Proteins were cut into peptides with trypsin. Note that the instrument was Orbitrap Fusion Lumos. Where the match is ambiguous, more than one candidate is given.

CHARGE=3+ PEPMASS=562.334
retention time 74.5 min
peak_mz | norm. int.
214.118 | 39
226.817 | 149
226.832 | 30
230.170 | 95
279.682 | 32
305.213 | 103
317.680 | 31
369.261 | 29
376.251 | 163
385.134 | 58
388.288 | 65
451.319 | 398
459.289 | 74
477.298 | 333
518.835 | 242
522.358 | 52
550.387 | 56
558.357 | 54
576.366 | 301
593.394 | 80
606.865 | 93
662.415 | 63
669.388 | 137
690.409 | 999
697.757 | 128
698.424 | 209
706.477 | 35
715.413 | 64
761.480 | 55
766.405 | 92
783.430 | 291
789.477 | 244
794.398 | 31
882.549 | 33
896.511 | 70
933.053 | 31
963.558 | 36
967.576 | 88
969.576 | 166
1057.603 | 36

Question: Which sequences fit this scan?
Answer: (+304.21)-ATVNVLNW(+31.99)K(+304.21)
Reliability: 0.90

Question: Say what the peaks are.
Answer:
  214.118 internal VN
  305.213 whole tag
  376.251 b1
  451.319 y1
  459.289 b2-H2O
  477.298 b2
  558.357 b3-H2O
  576.366 b3
  662.415 a4
  669.388 y2
  690.409 b4
  761.480 a5
  766.405 y3-NH3
  783.430 y3
  789.477 b5
  896.511 y4

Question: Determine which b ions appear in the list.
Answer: b1, b2, b3, b4 and b5.

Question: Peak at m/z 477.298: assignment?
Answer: m/z 477.298, ion b2, the first 2 residues (AT), charge 1+.

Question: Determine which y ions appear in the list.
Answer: y1, y2, y3 and y4.

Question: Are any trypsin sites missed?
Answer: No missed sites.